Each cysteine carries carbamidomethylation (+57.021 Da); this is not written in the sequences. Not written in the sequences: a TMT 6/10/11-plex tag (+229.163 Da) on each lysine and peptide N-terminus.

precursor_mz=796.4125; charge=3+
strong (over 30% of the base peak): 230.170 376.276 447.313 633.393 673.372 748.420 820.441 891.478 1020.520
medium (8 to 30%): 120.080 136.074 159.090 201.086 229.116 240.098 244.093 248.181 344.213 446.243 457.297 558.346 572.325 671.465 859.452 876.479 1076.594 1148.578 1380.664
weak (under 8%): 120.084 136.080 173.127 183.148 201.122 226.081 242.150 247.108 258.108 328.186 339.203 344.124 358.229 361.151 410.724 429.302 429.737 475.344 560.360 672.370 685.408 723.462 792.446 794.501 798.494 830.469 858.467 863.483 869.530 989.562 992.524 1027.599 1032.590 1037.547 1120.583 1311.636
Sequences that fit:
1. NLTDFAEQYSIQDWAK [99%]
PTMs: only the fixed ones | Molecular formula: C103[13C]8H165N23[15N]2O33 | Monoisotopic mass: 2386.2211 Da | Precursor error: -2.3 ppm | Intensity explained: 82% | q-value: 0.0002 | Source protein: Apolipoprotein B-100 (APOB, P04114) | Position in protein: 2560-2575 | Species: Homo sapiens | Neutral mass: 2386.216 Da | Order taken from the database: none
Marked peaks: 120.080 (imm. F) | 136.074 (imm. Y) | 159.090 (imm. W) | 173.127 (int SI-CO) | 201.086 (int AE) | 201.122 (int SI) | 230.170 (cleaved tag) | 240.098 (int EQ-H2O) | 242.150 (int IQ) | 244.093 (int QD) | 258.108 (int EQ) | 344.213 (b(1)+) | 376.276 (y(1)+) | 429.302 (a(2)+) | 429.737 (y(5)-H2O++) | 447.313 (y(2)+) | 457.297 (b(2)+) | 558.346 (b(3)+) | 633.393 (y(3)+) | 673.372 (b(4)+) | 748.420 (y(4)+) | 792.446 (a(5)+) | 820.441 (b(5)+) | 858.467 (y(5)-H2O+) | 859.452 (y(5)-NH3+) | 863.483 (a(6)+) | 876.479 (y(5)+) | 891.478 (b(6)+) | 989.562 (y(6)+) | 992.524 (a(7)+) | 1020.520 (b(7)+) | 1076.594 (y(7)+) | 1120.583 (a(8)+) | 1148.578 (b(8)+) | 1311.636 (b(9)+) | 1380.664 (b(10)-H2O+)

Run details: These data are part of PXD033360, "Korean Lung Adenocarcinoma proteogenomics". Organism of origin: Homo sapiens. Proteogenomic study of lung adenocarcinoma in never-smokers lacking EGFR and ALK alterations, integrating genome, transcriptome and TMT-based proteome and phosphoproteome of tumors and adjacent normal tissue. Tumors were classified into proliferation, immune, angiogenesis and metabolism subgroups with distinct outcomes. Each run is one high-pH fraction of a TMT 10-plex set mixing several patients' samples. Sample conditions: material: lung tissue; clinical group: never-smoker lung adenocarcinoma without EGFR or ALK alteration; extract: tryptic peptides, high-pH reversed-phase fraction, global proteome; fraction: 21. The proteins underwent trypsin digestion. Mass spectrometer: Q Exactive. Fragmentation method: HCD.